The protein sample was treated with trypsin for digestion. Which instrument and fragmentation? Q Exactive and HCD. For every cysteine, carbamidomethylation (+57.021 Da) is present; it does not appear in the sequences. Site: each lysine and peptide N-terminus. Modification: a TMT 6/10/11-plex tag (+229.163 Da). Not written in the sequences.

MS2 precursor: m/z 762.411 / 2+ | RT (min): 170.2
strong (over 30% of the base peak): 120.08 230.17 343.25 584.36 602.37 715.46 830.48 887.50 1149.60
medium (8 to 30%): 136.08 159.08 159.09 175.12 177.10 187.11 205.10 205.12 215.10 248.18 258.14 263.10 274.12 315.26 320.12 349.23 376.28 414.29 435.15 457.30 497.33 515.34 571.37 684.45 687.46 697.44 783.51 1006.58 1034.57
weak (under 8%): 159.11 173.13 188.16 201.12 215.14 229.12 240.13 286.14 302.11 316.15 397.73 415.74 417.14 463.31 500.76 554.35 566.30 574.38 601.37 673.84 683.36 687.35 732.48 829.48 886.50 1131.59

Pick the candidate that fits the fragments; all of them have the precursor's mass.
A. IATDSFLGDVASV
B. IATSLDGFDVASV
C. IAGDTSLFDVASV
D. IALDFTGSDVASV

It is B, IATSLDGFDVASV. How many b and y ions match? 6 for A, 10 for B, 6 for C and 5 for D.

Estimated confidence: confident, 99%
Ions assigned:
b9: 1149.60
b7: 887.50
b6: 830.48
immonium F: 120.08
b4: 602.37
whole tag: 230.17
b5: 715.46
b1: 343.25
b4-H2O: 584.36
b3: 515.34
int DGF: 320.12
b2: 414.29
y2: 205.12
y2-H2O: 187.11
int FD: 263.10
int GF-CO: 177.10
int DGFD: 435.15
a1: 315.26
b5-H2O: 697.44
int GF: 205.10
y3-H2O: 258.14
int DV: 215.10
a5: 687.46
int AS: 159.08
a8: 1006.58
b8: 1034.57
b3-H2O: 497.33
int SL: 201.12
b9-H2O: 1131.59
int LD: 229.12
int LDG: 286.14
int SLD: 316.15
a4: 574.38
int SL-CO: 173.13